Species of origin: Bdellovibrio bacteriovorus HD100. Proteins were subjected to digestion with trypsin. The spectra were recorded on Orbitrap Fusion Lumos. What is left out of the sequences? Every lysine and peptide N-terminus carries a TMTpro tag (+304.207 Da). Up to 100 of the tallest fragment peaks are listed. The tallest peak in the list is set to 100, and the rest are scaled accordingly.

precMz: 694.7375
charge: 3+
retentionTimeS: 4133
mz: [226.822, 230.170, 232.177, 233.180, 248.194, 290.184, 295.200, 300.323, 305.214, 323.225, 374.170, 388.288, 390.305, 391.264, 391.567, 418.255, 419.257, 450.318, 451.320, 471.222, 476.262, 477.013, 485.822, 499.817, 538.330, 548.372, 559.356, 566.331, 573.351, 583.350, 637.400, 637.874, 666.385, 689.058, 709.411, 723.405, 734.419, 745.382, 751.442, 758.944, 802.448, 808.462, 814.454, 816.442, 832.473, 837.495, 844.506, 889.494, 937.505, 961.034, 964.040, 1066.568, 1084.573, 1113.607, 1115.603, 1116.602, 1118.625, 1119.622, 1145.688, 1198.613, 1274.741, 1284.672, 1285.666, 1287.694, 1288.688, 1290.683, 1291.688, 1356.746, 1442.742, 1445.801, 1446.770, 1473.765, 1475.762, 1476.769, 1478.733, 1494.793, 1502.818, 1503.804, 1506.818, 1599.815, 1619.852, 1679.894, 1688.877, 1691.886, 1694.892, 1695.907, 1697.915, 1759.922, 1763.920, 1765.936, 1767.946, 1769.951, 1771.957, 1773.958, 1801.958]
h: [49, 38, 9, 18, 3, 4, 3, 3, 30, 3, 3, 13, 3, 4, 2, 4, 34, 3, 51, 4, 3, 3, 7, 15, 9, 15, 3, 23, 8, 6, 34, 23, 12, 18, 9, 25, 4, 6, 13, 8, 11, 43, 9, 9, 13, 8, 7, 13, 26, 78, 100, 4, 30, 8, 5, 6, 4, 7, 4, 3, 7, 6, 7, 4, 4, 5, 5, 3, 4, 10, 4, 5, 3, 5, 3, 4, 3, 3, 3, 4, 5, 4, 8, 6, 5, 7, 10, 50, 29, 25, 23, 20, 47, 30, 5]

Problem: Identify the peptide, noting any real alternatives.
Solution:
  NFKFEGNWK | confident

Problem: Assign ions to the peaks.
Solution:
451.320: y1
637.400: y2
751.442: y3
808.462: y4
937.505: y5
1084.573: y6
758.944: y7^2
832.473: y8^2
419.257: b1
566.331: b2
499.817: b3^2
1145.688: b4
573.351: b4^2
1274.741: b5
637.874: b5^2
666.385: b6^2
1445.801: b7
723.405: b7^2
816.442: b8^2
734.419: y3-17
1066.568: y6-18
391.264: a1
538.330: a2
689.058: precursor-17^3
305.214: intact tag

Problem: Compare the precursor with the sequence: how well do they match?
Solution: Theoretical m/z 694.7366; mass error +1.3 ppm.

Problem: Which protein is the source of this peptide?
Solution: oxoglutarate dehydrogenase (succinyl-transferring) (sucA, Q6MJP2), residues 492 to 500.